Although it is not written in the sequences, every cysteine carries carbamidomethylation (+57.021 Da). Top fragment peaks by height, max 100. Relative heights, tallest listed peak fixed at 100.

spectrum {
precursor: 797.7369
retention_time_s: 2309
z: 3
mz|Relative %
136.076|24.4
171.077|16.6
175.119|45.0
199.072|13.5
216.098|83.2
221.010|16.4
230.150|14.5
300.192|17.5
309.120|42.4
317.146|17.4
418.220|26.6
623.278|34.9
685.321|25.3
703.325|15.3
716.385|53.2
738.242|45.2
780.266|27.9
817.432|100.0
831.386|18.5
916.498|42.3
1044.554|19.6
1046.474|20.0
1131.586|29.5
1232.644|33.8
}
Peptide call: SQTKEEQSQITSQVTGQIGWR (prob. 99%)
Modified residues: none
Error: +2.6 ppm
Backbone bonds with an ion: 13 of 20
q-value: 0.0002
Species: Equus caballus
Observed mass: 2390.189 Da
Residues whose order the peaks leave open: S1-Q2, K4-E6, S8-Q9, G16-I18, G19-W20
Identified fragments: 817.432: y7, 216.098: b2, 716.385: y6, 175.119: y1, 916.498: y8, 1232.644: y11, 1131.586: y10, 418.220: y3, 685.321: b6-H2O, 1046.474: b9, 1044.554: y9, 831.386: b7, 317.146: b3, 703.325: b6, 230.150: int. TK, 199.072: b2-NH3

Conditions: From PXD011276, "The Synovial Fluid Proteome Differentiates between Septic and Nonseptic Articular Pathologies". The specimen is from Equus caballus. Sample details: material: synovial fluid; health: healthy; collection: post mortem, abattoir; extract: ProteoMiner low-abundance protein enrichment, on-bead tryptic digest. Protein digestion was performed with trypsin. Spectrometer: Q Exactive.